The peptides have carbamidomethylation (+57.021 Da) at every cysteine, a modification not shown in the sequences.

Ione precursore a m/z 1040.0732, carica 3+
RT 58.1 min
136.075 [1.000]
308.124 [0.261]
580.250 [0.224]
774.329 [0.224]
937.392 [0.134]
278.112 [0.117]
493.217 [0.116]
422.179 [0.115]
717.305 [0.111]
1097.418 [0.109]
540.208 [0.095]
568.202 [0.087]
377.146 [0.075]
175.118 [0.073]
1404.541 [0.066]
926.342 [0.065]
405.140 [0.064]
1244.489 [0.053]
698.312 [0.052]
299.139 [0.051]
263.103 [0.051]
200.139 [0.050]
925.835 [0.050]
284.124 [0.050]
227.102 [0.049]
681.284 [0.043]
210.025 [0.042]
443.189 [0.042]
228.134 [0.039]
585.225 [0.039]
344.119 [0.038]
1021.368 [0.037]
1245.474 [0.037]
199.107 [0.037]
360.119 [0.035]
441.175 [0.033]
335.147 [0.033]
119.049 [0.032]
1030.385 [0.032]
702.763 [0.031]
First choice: SGYYNLDGGNPEGCTQCFCYGHSASCR as its M+1 isotope
Probability: 0.90
Modified residues: only the fixed ones
Molecular formula: C127H181N39O46S4
Calculated mass: 3116.1906 Da
Explained intensity: 86%
Backbone bonds with an ion: 15 of 26
Protein: Laminin subunit gamma-2 (LAMC2, Q13753)
Taxon: Homo sapiens
Precursor neutral mass: 3117.198 Da (M+1 peak)
Residues the ladder does not order: S1-Y3, Y4-N5, D7-E12, G13-Q16
What each peak is:
  175.12 y1+
  335.15 y2+
  422.18 y3+
  493.22 y4+
  580.25 y5+
  717.31 y6+
  774.33 y7+
  937.39 y8+
  1097.42 y9+
  1244.49 y10+
  702.76 y11++
  925.84 y15++
  308.12 b3+
  585.23 b5+
  698.31 b6+
  540.21 y9-H2O++
  1030.39 y17-NH3++
  568.20 b5-NH3+
  681.28 b6-NH3+
  199.11 internal PE-CO
  200.14 internal NL-CO
  227.10 internal PE
  228.13 internal NL
  278.11 internal YN
  284.12 internal PEG
  344.12 internal DGGN
  441.18 internal YYN
  136.08 immonium Y
  926.34 y15++ 13C

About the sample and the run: The sample under study is from Homo sapiens. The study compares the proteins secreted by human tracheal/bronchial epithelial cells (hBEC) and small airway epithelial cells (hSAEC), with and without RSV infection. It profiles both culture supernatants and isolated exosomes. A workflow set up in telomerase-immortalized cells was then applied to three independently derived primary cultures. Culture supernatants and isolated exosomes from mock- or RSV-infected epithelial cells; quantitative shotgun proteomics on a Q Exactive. Protease for the digest: trypsin. Fragmentation mode: HCD.